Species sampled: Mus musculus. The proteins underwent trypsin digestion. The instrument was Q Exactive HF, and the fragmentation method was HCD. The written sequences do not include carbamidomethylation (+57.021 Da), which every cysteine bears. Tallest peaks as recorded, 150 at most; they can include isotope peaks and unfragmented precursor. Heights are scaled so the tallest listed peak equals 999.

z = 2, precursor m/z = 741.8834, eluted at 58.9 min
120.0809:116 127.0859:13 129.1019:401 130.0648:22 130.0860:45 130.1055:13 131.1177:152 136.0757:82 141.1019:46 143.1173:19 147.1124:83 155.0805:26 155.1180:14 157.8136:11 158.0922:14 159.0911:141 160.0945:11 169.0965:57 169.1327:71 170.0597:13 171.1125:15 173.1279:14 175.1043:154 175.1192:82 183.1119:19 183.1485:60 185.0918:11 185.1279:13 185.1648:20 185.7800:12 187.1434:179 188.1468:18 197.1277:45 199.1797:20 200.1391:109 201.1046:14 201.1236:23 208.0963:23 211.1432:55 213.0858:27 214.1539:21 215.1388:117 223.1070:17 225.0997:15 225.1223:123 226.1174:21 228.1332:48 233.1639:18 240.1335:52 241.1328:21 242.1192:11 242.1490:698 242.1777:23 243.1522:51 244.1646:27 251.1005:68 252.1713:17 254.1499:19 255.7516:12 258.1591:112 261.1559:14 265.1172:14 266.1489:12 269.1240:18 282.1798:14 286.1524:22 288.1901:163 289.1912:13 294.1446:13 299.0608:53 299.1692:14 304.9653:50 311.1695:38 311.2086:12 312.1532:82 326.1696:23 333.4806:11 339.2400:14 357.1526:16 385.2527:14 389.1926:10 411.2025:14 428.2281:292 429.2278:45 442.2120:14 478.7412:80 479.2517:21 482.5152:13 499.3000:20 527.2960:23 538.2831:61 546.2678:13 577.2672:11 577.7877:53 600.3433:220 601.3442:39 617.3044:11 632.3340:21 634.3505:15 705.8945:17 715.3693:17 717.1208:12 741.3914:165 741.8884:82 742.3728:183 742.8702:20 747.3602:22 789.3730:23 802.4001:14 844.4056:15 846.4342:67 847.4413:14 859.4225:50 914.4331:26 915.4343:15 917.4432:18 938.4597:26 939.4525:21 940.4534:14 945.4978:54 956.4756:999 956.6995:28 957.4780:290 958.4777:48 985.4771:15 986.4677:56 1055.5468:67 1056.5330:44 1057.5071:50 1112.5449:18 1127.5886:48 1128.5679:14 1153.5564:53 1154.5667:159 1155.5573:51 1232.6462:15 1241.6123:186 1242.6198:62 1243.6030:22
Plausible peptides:
#1 LQWVPGSDGASPIR | 0.99
Chemical formula: C66H103N19O20
Precursor mass error: -7.0 ppm
Bond coverage: 9 of 13
Annotated peaks:
y1	175.1192
y3	385.2527
y6	600.3433
y7	715.3693
y8	802.4001
y9	859.4225
y10	956.4756
y10 2+	478.7412
y11	1055.5468
y12	1241.6123
b2	242.1490
b3	428.2281
b4	527.2960
y1-NH3	158.0922
y10-H2O	938.4597
b2-NH3	225.1223
b3-NH3	411.2025
a2	214.1539
a4	499.3000
prec 2+	741.8884
PG-CO internal	127.0859
PG internal	155.0805
VP-CO internal	169.1327
PI-CO internal	183.1485
SP internal	185.0918
VP internal	197.1277
PI internal	211.1432
VPG internal	254.1499
WV-CO internal	258.1591
WV internal	286.1524
imm(W)	159.0911
imm(W) M+1	160.0945
b2 M+1	243.1522
b3 M+1	429.2278
y6 M+1	601.3442
y10 M+1	957.4780
y10 M+2	958.4777
y12 M+1	1242.6198